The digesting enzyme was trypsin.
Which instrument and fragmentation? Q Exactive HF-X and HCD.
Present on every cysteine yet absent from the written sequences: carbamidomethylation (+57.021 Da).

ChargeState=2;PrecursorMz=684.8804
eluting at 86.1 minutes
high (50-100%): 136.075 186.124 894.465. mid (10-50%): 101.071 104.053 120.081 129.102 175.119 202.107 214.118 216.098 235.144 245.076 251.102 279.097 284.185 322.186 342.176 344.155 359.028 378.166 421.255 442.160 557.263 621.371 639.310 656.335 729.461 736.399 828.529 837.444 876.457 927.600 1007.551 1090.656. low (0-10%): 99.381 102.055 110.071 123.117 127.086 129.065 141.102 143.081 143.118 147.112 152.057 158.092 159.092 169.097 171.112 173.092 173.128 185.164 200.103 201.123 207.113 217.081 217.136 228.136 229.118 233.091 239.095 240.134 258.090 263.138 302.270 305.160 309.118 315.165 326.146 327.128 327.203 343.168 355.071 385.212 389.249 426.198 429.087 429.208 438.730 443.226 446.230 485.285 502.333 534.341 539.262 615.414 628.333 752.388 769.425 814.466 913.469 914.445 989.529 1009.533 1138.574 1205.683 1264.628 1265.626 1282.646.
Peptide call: none found